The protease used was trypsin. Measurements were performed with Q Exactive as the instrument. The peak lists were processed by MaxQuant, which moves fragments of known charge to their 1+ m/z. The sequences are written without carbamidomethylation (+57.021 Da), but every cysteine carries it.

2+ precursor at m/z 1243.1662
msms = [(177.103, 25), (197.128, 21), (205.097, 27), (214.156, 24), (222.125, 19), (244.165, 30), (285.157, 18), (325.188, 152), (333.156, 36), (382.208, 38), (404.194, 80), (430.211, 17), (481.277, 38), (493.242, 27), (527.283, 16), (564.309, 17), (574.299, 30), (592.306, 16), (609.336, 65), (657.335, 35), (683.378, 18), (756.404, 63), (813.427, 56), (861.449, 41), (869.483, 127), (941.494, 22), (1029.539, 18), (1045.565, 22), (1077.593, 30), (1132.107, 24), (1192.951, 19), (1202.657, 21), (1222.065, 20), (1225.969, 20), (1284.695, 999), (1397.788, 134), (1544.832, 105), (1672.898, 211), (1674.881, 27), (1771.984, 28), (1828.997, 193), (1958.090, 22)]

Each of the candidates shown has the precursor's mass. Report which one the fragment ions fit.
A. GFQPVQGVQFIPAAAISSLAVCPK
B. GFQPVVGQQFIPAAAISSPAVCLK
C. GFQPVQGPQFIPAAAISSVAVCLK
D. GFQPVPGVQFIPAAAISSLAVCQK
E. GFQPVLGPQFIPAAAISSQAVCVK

(A)

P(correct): 99%
Annotation:
y(13): 1284.695
y(16): 1672.898
y(18): 1828.997
internal QPV: 325.188
y(14): 1397.788
y(15): 1544.832
y(3): 404.194
internal PVQGVQ: 609.336
y(7)-H2O: 756.404
b(8): 813.427
y(8): 861.449
internal PVQG: 382.208
internal PVQGV: 481.277
b(3): 333.156
b(6): 657.335
y(2): 244.165
y(5): 574.299
y(17): 1771.984
b(2): 205.097
a(2): 177.103
y(22)-H2O^2: 1132.107
b(9): 941.494
y(10): 1045.565
internal PV: 197.128
internal VQG: 285.157
b(4): 430.211